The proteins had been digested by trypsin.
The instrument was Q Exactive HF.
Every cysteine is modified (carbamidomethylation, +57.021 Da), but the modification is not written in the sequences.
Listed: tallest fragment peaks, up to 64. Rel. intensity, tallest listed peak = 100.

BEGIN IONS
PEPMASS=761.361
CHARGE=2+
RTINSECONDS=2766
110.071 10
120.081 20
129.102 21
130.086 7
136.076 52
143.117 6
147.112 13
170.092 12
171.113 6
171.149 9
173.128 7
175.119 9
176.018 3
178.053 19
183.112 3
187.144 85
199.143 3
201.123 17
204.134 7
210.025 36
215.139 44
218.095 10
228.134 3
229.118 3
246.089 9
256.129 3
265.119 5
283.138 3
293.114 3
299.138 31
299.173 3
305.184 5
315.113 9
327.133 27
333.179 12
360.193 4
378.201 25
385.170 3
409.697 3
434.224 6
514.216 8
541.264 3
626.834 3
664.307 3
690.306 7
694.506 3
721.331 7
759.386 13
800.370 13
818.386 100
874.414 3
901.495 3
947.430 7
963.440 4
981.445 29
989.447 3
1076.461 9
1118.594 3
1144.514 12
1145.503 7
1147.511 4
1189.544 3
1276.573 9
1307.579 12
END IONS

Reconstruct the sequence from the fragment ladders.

The precursor appears at m/z 761.361 with charge 2+; its neutral mass is 1520.707 Da.

From the C-terminus, the y series, with water plus one proton (19.018) as its origin:
y1 147.112: +128.094 = K
y2 204.134: +57.022 = G
y3 305.184: +101.050 = T
y4 434.224: +129.040 = E
y6 664.307: +230.083 = a gap that may be E + T (this step gives no order)
y7 721.331: +57.024 = G
y8 818.386: +97.055 = P
y9 981.445: +163.059 = Y
y10 1144.514: +163.069 = Y
y11 1307.579: +163.065 = Y
Subtract the last y ion from the whole peptide (MH+): 214.14 = a gap that may be L/I + T (this step gives no order)

b ladder, read from the N-terminal end, beginning with a proton (1.007):
b2 215.139: +214.132 = a gap that may be L/I + T (this step gives no order)
b3 378.201: +163.062 = Y
b4 541.264: +163.063 = Y

Together the steps give [gap 214.132]YYYPG[gap 230.083]ETGK, with each open stretch written as its mass.

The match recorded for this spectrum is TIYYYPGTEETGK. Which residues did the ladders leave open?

TI accounts for the 214.132 gap (calc. 214.132).
TE accounts for the 230.083 gap (calc. 230.090).
Peptide mass: 1520.703 Da (calculated).

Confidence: 0.99
Peaks accounted for:
y8	818.386
a2	187.144
imm. Y	136.076
b2	215.139
int. YY-28	299.138
y9	981.445
int. YY	327.133
b3	378.201
y1-18	129.102
y8-18	800.370
y1	147.112
y10	1144.514
y11	1307.579
int. PGTEE	514.216
y7	721.331
y2	204.134
y1-17	130.086
y4	434.224
y3	305.184
b3-18	360.193
y9-18	963.440
y8^2	409.697
b4	541.264
int. PGTE	385.170
int. PGT	256.129
y6	664.307